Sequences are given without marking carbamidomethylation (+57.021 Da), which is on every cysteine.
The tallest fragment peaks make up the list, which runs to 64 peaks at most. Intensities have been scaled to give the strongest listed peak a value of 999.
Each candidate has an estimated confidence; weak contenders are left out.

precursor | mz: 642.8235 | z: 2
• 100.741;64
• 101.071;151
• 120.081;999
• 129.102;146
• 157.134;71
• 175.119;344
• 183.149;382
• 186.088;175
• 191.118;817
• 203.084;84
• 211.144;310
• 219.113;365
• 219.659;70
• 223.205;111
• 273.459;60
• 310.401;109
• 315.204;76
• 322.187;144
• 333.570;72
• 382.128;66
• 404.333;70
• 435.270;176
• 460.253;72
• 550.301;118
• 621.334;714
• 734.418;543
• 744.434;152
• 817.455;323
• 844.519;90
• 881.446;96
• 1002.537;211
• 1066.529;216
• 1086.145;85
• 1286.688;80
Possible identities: {"FAGQM[+15.9949]LADLFR": 0.99}
Chemical formula: C58H89N15O16S
Theoretical neutral mass: 1283.6332 Da
Error: -0.6 ppm
Matched intensity: 71%
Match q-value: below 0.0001
Protein match: DNA-directed RNA polymerase subunit beta (rpoB, A0A060HG39)
Species: Nitrososphaera viennensis
Measured neutral mass: 1283.632 Da
Fragment matches: immonium Q at 101.071, immonium F at 120.081, y1 at 175.119, int. GQ at 186.088, a2 at 191.118, b2 at 219.113, y2 at 322.187, y3 at 435.270, y4 at 550.301, y5 at 621.334, y6 at 734.418, y7-CH4SO at 817.455, y7 at 881.446, y9-CH4SO at 1002.537, y9 at 1066.529

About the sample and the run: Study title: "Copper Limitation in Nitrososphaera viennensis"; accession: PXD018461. Origin (species): Nitrososphaera viennensis EN76. The study examines how the soil ammonia-oxidizing archaeon Nitrososphaera viennensis responds to copper limitation induced by the chelator TETA. Transcriptomics compared copper-limited and copper-replete cultures. Proteomics covered only two copper-limited cultures harvested on day 13, with no control proteomes. Protease: trypsin. Data were collected on Q Exactive Plus. Peaks come from MaxQuant's processed lists, in which most multiply charged fragments are given as 1+.